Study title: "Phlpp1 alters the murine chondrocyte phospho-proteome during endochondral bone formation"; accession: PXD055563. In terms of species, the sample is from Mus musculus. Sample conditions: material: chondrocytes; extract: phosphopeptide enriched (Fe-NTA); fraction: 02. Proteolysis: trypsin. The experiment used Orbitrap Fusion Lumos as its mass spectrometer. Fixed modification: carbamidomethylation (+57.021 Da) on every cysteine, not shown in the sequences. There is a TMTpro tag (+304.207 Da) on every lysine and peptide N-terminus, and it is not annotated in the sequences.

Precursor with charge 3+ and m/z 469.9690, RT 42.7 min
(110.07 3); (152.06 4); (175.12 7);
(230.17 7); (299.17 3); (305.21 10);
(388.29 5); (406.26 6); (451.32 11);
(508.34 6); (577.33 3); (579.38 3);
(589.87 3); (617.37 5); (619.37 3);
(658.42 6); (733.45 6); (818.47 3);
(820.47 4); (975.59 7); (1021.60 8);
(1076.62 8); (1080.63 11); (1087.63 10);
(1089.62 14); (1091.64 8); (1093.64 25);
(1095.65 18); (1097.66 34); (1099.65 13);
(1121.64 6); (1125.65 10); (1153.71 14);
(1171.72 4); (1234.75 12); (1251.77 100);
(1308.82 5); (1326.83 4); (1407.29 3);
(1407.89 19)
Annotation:
451.32	y1
508.34	y2
733.45	y4
406.26	b1
619.37	y3-17
658.42	b3-17
1407.89	precursor
305.21	tag ion
Candidates:
  TLRPQGK (90%)
PTMs: only the fixed ones; Monoisotopic mass: 1406.8855 Da; Error: -0.2 ppm; Protein: Lipase maturation factor 2 (Lmf2, Q8C3X8); Organism: Mus musculus; Measured neutral mass: 1406.885 Da; Order not fixed by the main ion series: L2-R3, P4-Q5